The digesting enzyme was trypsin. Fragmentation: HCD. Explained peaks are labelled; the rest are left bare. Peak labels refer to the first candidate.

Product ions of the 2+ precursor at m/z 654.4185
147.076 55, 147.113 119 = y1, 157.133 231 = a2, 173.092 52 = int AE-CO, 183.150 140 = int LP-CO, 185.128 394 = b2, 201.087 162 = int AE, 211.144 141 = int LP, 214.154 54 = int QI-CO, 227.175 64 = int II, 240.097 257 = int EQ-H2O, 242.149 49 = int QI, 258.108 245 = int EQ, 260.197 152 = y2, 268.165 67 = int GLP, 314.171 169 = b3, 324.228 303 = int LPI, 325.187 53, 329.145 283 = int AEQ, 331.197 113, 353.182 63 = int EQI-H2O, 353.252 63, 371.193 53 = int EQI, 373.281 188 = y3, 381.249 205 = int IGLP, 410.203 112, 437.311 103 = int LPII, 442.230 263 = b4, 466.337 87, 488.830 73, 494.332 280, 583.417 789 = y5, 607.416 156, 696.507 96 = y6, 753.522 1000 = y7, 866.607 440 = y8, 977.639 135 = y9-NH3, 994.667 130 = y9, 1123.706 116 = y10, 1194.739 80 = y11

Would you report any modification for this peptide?
The answer is no.

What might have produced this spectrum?
IAEQIGLPIIIK (99%)

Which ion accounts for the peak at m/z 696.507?
The m/z 696.507 peak is y6, meaning the last 6 residues (LPIIIK), charge 1+.

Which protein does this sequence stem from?
Pyruvate carboxylase (Bd3861, Q6MGR3, Bdellovibrio bacteriovorus), residues 149 to 160.

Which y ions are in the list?
y1, y2, y3, y5, y6, y7, y8, y9, y10 and y11.

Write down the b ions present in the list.
b2, b3 and b4.